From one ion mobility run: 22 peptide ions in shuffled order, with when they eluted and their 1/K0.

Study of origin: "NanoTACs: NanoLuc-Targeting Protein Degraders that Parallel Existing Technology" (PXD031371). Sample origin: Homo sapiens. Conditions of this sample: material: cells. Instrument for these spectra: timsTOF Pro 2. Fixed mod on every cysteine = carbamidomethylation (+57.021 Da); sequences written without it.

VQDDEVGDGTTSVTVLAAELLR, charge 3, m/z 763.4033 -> 1/K0 0.990, RT 109.3 min
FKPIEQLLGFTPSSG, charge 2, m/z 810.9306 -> 1/K0 1.032, RT 100.6 min
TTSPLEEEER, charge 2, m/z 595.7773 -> 1/K0 0.877, RT 40.8 min
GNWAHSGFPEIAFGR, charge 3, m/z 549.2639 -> 1/K0 0.802, RT 86.3 min
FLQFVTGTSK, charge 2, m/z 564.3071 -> 1/K0 0.855, RT 70.6 min
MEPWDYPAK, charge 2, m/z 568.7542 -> 1/K0 0.861, RT 65.2 min
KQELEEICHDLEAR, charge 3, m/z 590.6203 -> 1/K0 0.829, RT 63.0 min
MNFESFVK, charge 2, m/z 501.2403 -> 1/K0 0.827, RT 75.8 min
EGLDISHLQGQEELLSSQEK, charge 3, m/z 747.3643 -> 1/K0 0.884, RT 84.0 min
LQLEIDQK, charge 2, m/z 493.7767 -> 1/K0 0.815, RT 55.5 min
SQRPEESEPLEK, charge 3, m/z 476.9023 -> 1/K0 0.741, RT 33.4 min
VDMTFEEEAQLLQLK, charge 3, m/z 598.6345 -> 1/K0 0.850, RT 101.6 min
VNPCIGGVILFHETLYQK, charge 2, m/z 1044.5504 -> 1/K0 1.280, RT 93.0 min
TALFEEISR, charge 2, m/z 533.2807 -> 1/K0 0.839, RT 69.8 min
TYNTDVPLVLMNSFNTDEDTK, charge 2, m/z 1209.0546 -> 1/K0 1.254, RT 102.8 min
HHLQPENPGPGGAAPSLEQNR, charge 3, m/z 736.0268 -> 1/K0 0.858, RT 45.8 min
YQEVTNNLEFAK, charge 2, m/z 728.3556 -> 1/K0 0.980, RT 63.8 min
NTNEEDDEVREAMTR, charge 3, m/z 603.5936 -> 1/K0 0.850, RT 49.3 min
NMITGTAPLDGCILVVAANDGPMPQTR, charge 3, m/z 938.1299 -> 1/K0 1.109, RT 102.4 min
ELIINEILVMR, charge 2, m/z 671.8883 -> 1/K0 0.946, RT 105.1 min
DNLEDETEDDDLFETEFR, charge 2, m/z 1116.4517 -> 1/K0 1.162, RT 98.1 min
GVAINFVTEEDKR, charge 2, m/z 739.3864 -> 1/K0 1.005, RT 61.1 min